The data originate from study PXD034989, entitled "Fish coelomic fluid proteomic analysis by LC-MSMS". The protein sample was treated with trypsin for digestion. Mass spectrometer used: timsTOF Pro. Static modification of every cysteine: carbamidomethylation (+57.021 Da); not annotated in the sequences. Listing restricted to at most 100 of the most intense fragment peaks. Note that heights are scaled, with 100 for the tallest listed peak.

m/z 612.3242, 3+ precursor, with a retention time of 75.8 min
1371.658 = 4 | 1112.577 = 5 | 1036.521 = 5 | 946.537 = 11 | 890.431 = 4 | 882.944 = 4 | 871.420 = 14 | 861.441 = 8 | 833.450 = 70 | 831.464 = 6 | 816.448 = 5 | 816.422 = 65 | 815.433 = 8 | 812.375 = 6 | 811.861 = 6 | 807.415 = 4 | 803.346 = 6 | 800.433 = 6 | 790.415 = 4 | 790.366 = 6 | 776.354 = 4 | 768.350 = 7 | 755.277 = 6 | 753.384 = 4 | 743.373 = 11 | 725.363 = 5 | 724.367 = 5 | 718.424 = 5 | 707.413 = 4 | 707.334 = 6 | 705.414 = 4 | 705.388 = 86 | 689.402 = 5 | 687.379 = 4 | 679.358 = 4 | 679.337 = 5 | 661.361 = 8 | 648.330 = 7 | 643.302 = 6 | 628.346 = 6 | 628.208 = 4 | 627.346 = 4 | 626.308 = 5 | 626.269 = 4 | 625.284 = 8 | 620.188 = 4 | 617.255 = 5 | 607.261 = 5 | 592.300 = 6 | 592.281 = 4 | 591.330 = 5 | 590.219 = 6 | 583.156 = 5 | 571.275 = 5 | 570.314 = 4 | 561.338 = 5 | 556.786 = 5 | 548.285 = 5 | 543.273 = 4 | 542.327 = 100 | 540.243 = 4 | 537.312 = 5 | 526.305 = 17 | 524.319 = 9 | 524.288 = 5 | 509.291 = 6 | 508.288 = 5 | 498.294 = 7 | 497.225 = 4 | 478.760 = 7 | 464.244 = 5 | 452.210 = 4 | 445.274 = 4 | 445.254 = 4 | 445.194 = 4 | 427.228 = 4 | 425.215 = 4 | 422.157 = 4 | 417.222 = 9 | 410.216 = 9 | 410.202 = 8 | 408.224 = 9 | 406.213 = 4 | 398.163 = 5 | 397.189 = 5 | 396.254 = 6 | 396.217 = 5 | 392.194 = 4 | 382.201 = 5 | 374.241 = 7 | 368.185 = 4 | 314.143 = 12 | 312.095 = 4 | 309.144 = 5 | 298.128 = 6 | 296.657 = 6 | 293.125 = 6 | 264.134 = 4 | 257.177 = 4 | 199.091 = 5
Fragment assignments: 374.241 [y3 +VQK], 445.274 [y4 +A], 542.327 [y5 +P], 705.388 [y6 +Y], 833.450 [y7 +Q], 417.222 [y7++], 946.537 [y8 +I], 526.305 [b6], 627.346 [b7 +T], 816.422 [y7-NH3], 508.288 [b6-H2O], 724.367 [b8-H2O], 871.420 [b9-H2O], 1112.577 [b11-H2O], 314.143 [int NGAA]
Proposed peptides:
1. VNGAALTDFIQYPAVQK [99%]
PTMs: none
Formula: C84H131N21O25
Matched intensity: 48%
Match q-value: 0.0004
Measured neutral mass: 1833.951 Da
Residues the ladder does not order: V1-L6, D8-F9, V15-K17